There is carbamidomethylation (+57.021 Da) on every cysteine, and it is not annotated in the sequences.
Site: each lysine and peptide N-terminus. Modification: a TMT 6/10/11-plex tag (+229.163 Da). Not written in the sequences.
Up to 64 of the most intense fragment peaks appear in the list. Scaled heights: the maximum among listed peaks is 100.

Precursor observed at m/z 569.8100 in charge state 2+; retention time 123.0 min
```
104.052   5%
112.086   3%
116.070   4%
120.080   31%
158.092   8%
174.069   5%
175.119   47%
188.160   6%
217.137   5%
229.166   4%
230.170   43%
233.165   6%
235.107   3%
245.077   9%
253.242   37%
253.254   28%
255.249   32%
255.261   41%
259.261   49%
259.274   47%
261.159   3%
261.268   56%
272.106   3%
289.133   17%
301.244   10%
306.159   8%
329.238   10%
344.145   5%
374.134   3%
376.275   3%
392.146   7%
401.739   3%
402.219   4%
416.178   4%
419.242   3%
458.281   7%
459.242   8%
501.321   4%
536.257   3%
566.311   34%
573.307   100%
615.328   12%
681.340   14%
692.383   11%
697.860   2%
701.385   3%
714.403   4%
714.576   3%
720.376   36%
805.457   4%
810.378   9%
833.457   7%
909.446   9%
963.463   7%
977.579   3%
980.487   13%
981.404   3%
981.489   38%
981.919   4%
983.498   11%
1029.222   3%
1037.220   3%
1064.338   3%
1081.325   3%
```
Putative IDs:
1. VEDFIMR | 0.99
Elemental formula: C48[13C]4H84N11[15N]O14S; Precursor error: -0.1 ppm; Intensity explained: 46%; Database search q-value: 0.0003; Protein's organism: Mytilus galloprovincialis; Precursor neutral mass: 1137.605 Da; Stretches of unproven order: none
Peak labels: 175.119 (y1), 306.159 (y2), 419.242 (y3), 566.311 (y4), 681.340 (y5), 810.378 (y6), 329.238 (b1), 458.281 (b2), 573.307 (b3), 720.376 (b4), 833.457 (b5), 158.092 (y1-NH3), 289.133 (y2-NH3), 402.219 (y3-NH3), 301.244 (a1), 692.383 (a4), 374.134 (internal EDF-H2O), 392.146 (internal EDF), 104.052 (imm M), 112.086 (imm R-NH3), 120.080 (imm F), 230.170 (tag ion)

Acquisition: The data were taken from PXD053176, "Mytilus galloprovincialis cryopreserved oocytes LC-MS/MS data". The sample derives from Mytilus galloprovincialis. The sample: material: oocytes; multiplexed conditions: seawater control, DMSO 1.5 M, ethylene glycol 1.5 M, each cryoprotectant with flash freezing or monitored slow freezing; fraction: 4. Digestion enzyme: trypsin. Which instrument? LTQ Orbitrap Elite.